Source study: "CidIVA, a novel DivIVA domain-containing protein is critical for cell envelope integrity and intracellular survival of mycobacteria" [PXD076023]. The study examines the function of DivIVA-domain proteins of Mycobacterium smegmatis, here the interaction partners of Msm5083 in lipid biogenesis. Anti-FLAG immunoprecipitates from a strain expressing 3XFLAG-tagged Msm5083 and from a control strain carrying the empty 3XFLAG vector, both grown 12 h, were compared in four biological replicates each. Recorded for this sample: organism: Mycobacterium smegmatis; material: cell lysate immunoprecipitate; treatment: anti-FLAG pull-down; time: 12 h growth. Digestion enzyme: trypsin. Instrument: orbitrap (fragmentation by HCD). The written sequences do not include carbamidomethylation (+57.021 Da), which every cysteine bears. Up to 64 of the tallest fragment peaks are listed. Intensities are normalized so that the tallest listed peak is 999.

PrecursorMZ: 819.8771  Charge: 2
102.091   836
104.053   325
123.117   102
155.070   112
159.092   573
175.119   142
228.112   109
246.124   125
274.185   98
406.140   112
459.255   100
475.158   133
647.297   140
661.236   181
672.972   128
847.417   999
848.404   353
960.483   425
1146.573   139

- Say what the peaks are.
  175.119 = y1 +R | 274.185 = y2 +V | 647.297 = y5 +EDE | 847.417 = y7 +SL | 960.483 = y8 +I | 1146.573 = y9 +W | 406.140 = b3 +[Gln->pyro-Glu]-QYM | 475.158 = b4-H2O | 661.236 = b5-H2O | 104.053 = imm. M | 159.092 = imm. W

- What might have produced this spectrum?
  [Gln->pyro-Glu]-QYMSWISLEDEVR
Probability correct: 0.99

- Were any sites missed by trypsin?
  None present.

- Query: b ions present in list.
  b3.

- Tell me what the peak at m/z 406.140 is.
  m/z 406.140 is assigned as b3, that is, the first 3 residues (QYM), charge 1+.